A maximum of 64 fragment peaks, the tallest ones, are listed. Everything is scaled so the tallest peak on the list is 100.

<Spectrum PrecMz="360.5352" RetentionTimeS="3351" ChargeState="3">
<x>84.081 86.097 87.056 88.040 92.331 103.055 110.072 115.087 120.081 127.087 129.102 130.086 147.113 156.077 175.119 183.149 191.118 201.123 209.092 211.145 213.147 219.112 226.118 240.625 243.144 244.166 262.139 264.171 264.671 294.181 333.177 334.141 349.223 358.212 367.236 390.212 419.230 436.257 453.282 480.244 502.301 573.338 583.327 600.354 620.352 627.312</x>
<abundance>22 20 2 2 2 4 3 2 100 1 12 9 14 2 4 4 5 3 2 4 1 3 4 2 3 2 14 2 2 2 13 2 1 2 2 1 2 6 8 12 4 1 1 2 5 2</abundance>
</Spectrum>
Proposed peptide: NKPLFFADK
How sure: 99%
Modifications: none
Theoretical neutral mass: 1078.5811 Da
Bond coverage: 6 of 8
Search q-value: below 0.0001
Protein match: Annexin A6 (Anxa6, P14824)
Position in protein: 599-607
Protein's organism: Mus musculus
Precursor neutral mass: 1078.584 Da
Assignments: 120.081 [Imm-F], 84.081 [Imm-K-17], 86.097 [Imm-L/I], 262.139 [y(2)], 147.113 [y(1)], 333.177 [y(3)], 129.102 [y(1)-18], 480.244 [y(4)], 130.086 [y(1)-17], 453.282 [b(4)], 436.257 [b(4)-17], 191.118 [int. FA-28], 226.118 [b(2)-17], 211.145 [int. PL], 183.149 [int. PL-28], 243.144 [b(2)], 219.112 [int. FA], 88.040 [Imm-D], 358.212 [int. PLF], 627.312 [y(5)], 240.625 [y(4)^2], 600.354 [b(5)], 419.230 [y(7)^2], 87.056 [a(1)], 334.141 [int. FAD], 583.327 [b(5)-17]

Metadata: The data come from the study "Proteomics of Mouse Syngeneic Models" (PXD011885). Sample source (organism): Mus musculus. Conditions of this sample: strain: 4T1; tumor type: breast cancer; extract: membrane-enriched fraction. Proteins were subjected to digestion with trypsin. Recorded with HCD fragmentation (instrument: Q Exactive).